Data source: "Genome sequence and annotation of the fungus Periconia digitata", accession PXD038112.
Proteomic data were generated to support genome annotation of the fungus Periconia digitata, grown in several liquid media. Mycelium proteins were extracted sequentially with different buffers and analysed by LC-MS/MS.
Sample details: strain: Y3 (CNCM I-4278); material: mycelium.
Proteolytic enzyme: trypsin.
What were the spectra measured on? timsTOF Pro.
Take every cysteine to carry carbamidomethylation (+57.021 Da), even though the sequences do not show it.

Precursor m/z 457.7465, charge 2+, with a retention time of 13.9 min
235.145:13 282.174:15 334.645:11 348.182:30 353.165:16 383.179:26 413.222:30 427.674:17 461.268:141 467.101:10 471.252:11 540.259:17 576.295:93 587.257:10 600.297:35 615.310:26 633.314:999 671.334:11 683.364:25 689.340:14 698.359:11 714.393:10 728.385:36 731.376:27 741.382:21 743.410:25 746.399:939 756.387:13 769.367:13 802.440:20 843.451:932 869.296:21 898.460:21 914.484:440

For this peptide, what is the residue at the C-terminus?
Lysine, K.

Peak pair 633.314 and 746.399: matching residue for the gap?
Difference 113.085, in line with leucine or isoleucine (L/I) (residue mass 113.084).

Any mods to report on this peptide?
No, none.

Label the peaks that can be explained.
348.182 y4; 413.222 y9-H2O 2+; 461.268 y5; 576.295 y6; 615.310 y7-H2O; 633.314 y7; 728.385 y8-H2O; 746.399 y8; 843.451 y9; 914.484 precursor

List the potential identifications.
APLGDIGGSK, probability 99%

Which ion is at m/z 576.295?
m/z 576.295 represents y6, namely the last 6 residues (DIGGSK), charge 1+.

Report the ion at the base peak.
The m/z 633.314 peak is y7, meaning the last 7 residues (GDIGGSK), charge 1+.

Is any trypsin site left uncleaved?
No missed sites.

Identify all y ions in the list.
y4, y5, y6, y7, y8 and y9.